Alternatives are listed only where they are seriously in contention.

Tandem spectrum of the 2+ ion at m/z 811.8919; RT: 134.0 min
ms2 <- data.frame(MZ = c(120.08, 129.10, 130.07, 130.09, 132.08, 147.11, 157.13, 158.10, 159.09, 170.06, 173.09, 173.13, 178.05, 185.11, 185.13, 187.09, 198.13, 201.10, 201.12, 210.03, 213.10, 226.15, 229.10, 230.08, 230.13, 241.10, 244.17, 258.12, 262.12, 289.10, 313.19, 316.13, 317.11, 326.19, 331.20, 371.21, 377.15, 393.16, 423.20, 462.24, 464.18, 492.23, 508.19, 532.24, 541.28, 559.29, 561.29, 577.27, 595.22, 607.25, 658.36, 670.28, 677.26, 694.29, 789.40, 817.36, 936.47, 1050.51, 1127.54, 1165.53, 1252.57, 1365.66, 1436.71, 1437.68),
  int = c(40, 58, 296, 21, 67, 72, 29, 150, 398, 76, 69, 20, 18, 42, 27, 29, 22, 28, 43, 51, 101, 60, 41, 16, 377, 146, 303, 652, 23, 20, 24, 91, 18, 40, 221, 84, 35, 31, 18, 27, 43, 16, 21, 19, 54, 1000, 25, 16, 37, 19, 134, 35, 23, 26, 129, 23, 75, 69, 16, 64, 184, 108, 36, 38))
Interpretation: WALSDNFMVPMSPK, high, 99%
Error: +3.7 ppm | Intensity explained: 77% | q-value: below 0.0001 | Protein match: Uncharacterized protein (LtaPh_1301300, A0A640KC34) | Protein's organism: Leishmania tarentolae | Residues the ladder does not order: none
Matched peaks: y(5) at 559.29; b(2) at 258.12; imm W at 159.09; a(2) at 230.13; y(2) at 244.17; y(3) at 331.20; y(11) at 1252.57; y(6) at 658.36; y(7) at 789.40; y(12) at 1365.66; internal-PMS at 316.13; b(3) at 371.21; y(8) at 936.47; y(1) at 147.11; y(9) at 1050.51; y(10) at 1165.53; y(2)-H2O at 226.15; y(1)-H2O at 129.10; y(5)-H2O at 541.28; internal-SDNF at 464.18; internal-LS at 201.12; internal-PM at 229.10; imm F at 120.08; y(13) at 1436.71; internal-DNF at 377.15; b(6)-NH3 at 670.28; internal-NFM at 393.16; internal-AL-CO at 157.13; internal-PM-CO at 201.10; internal-AL at 185.13; y(4) at 462.24; y(3)-H2O at 313.19; b(7)-NH3 at 817.36; internal-NF at 262.12; y(1)-NH3 at 130.09; internal-DNFM at 508.19; internal-LS-CO at 173.13; internal-NFMV at 492.23; internal-DN at 230.08

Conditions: Species in the dataset: Leishmania tarentolae and Trypanosoma cruzi cruzi. Peptides were produced with trypsin as the protease. Precursors were fragmented using HCD; instrument: Q Exactive.